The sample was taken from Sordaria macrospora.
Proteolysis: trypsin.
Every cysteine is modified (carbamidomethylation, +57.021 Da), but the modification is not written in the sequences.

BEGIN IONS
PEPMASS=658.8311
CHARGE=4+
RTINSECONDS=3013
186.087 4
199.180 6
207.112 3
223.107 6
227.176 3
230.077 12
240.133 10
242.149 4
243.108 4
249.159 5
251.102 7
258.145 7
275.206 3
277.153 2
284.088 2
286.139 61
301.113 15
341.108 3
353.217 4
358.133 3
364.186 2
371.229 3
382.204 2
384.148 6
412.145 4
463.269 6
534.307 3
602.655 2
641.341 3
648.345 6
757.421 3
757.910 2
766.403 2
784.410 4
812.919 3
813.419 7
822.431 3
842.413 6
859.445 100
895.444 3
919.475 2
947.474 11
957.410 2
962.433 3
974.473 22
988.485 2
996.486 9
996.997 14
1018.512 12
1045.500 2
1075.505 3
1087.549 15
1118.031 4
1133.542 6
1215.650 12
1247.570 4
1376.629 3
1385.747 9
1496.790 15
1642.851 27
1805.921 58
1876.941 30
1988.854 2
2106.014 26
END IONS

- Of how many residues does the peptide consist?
  The peptide has 25 residues.

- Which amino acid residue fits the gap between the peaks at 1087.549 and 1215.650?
  gap=128.101; residue=lysine (K); residue mass=128.095

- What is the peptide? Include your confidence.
  GDLLGANDAYEQGLKIDPNNAGMKK (prob. 99%)

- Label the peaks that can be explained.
  internal AN (186.087), internal LL-CO (199.180), internal LL (227.176), internal ND (230.077), internal LGA (242.149), internal GAN (243.108), a3 (258.145), y2 (275.206), b3 (286.139), internal AND (301.113), internal GAND (358.133), y4 (463.269), y5 (534.307), y16^3 (602.655), y6 (648.345), y14^2 (757.421), y15-H2O^2 (812.919), y15-NH3^2 (813.419), y8-NH3 (842.413), y8 (859.445), y9 (974.473), y18^2 (996.486), y10 (1087.549), y11 (1215.650), b12 (1247.570), y13 (1385.747), y14-NH3 (1496.790), y15 (1642.851), y16 (1805.921), y17 (1876.941), y19 (2106.014)

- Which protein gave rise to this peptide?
  STI1 domain-containing protein (SMACR_01394, A0A8S8ZUE7), residues 86 to 110.

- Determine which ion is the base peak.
  The ion at m/z 859.445 is y8, corresponding to the last 8 residues (PNNAGMKK), charge 1+.

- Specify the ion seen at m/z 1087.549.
  m/z 1087.549: y10, the last 10 residues (IDPNNAGMKK), charge 1+.

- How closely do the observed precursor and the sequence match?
  The expected m/z is 658.8313, making the error -0.4 ppm.